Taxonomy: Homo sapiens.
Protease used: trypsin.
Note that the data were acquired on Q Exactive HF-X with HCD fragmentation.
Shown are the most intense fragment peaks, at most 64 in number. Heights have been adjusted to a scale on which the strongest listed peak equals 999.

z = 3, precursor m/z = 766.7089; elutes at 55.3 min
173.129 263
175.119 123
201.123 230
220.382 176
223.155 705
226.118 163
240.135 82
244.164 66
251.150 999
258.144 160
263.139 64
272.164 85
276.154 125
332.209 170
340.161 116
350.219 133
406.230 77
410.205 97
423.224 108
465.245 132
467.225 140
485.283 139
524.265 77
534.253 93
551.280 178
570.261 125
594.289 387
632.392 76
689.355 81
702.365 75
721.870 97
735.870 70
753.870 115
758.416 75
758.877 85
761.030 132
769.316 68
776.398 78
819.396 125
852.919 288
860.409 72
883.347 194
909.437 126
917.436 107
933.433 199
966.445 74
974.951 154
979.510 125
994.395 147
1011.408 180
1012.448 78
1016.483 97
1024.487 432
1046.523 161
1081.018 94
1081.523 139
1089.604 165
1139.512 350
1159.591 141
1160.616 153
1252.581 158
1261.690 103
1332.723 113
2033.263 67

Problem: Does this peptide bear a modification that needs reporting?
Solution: No reportable modification.

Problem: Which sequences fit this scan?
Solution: HLVDEPQNLIKQNCDQFEK
Assignment confidence: high, 99%

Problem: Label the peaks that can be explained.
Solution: a(2) 223.155, internal-PQ 226.118, b(2) 251.150, y(2)-H2O 258.144, y(2) 276.154, b(3)-H2O 332.209, internal-PQN 340.161, b(3) 350.219, b(7)^2+ 410.205, y(3) 423.224, b(4) 465.245, b(8)^2+ 467.225, y(4)-NH3 534.253, y(4) 551.280, y(9)^2+ 570.261, b(5) 594.289, precursor-NH3^3+ 761.030, y(6) 769.316, b(7) 819.396, y(14)^2+ 852.919, y(7) 883.347, y(15)^2+ 917.436, b(8) 933.433, y(16)-NH3^2+ 966.445, y(16)^2+ 974.951, y(8)-NH3 994.395, y(8) 1011.408, y(17)^2+ 1024.487, b(9) 1046.523, y(18)^2+ 1081.018, y(18)^2+ isotope 1081.523, y(9) 1139.512, b(10) 1159.591, y(10) 1252.581

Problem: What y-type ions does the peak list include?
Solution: y2, y3, y4, y6, y7, y8, y9, y10, y14, y15, y16, y17 and y18.

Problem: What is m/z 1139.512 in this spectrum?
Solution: The peak at m/z 1139.512 comes from y(9), that is, the last 9 residues (KQNCDQFEK), charge 1+.

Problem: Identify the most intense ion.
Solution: That's b(2) at m/z 251.150, in other words the first 2 residues (HL), charge 1+.

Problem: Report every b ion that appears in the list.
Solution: b2, b3, b4, b5, b7, b8, b9 and b10.